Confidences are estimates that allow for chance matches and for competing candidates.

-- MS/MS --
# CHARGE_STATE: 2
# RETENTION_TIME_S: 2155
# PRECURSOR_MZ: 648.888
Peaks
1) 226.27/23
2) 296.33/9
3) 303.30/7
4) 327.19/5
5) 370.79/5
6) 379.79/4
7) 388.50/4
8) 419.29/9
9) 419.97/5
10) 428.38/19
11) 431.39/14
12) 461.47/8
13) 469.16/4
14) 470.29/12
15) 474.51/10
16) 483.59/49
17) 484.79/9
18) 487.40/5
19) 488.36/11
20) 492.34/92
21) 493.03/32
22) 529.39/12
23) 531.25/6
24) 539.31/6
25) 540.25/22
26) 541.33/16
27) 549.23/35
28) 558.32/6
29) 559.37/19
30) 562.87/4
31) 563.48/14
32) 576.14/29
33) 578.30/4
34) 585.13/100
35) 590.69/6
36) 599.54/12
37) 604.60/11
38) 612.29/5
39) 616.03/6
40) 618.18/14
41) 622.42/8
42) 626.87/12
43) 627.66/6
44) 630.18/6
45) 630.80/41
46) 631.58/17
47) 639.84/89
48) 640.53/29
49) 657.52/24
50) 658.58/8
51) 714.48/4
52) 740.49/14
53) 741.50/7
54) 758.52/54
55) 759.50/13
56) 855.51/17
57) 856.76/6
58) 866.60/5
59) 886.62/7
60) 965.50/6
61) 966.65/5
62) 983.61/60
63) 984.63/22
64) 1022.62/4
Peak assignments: 296.33: b3-H2O+, 379.79: y6++, 431.39: y3+, 492.34: y8++, 539.31: b5+, 549.23: y9++, 576.14: b10++, 599.54: y10++, 622.42: b6-H2O+, 639.84: precursor-H2O++, 640.53: b6+, 657.52: y5+, 658.58: y5+ isotope, 740.49: y6-H2O+, 758.52: y6+, 759.50: y6+ isotope, 866.60: b8+, 886.62: y7+, 983.61: y8+, 984.63: y8+ isotope, 1022.62: b9+
Top candidate: VTLPKTPERQK, probability 0.99
Mods: none; Molecular formula: C57H101N17O17; Theoretical neutral mass: 1295.7561 Da

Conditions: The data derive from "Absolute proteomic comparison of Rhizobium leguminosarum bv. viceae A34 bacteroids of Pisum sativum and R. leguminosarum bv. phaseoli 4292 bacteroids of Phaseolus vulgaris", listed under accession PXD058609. Recorded for this sample: material: root nodule bacteroids. Proteolytic enzyme: trypsin. Measured on LTQ Orbitrap (CID). Low-resolution MS/MS; allow 0.5 m/z on fragment masses.